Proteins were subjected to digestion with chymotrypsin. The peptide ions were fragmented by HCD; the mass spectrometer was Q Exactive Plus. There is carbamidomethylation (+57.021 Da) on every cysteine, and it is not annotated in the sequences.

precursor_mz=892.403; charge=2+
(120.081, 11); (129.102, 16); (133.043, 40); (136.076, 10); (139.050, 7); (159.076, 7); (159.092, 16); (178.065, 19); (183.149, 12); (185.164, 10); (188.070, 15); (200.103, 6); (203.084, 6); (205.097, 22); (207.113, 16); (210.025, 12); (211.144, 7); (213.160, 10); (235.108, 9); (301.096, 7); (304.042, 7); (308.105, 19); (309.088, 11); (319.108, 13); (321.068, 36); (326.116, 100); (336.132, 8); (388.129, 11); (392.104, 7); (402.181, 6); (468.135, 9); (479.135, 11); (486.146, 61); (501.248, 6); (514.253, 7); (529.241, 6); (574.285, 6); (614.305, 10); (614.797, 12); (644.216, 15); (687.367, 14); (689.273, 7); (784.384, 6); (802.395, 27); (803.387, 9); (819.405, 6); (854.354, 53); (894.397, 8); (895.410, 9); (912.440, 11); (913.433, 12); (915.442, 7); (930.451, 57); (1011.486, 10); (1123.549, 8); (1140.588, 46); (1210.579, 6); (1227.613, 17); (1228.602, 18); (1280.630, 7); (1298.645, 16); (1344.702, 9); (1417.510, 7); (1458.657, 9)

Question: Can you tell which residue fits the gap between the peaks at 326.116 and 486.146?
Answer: The residue matching the gap of 160.030 is cysteine (C) with carbamidomethylation, residue mass 160.031.

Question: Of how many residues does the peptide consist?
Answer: 15 residues.

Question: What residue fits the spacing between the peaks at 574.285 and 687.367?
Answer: The gap equals 113.082 and corresponds to leucine or isoleucine (L/I), which has a residue mass of 113.084.

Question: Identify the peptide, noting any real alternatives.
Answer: KTSEQLDQPISACCF [99%]

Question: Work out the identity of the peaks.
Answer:
120.081 → F immonium
133.043 → C(cam) immonium
159.076 → int(SA)
183.149 → int(PI-CO)
211.144 → int(PI)
301.096 → int(SAC-H2O)
308.105 → y_2-H2O
319.108 → int(SAC)
321.068 → int(CC)
326.116 → y_2
392.104 → int(ACC)
468.135 → y_3-H2O
479.135 → int(SACC)
486.146 → y_3
514.253 → b_9(2+)
529.241 → int(PISAC)
574.285 → b_5
614.305 → b_11(2+)
644.216 → y_5
687.367 → b_6
689.273 → int(PISACC)
784.384 → b_7-H2O
802.395 → b_7
854.354 → y_7
912.440 → b_8-H2O
913.433 → b_8-NH3
930.451 → b_8
1123.549 → b_10-NH3
1140.588 → b_10
1210.579 → b_11-NH3
1227.613 → b_11
1280.630 → b_12-H2O
1298.645 → b_12

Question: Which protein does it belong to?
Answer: mRNA export factor RAE1 (RAE1, P78406), residues 309 to 323.

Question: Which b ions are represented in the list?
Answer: b5, b6, b7, b8, b9, b10, b11 and b12.

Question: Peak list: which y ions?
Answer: y2, y3, y5 and y7.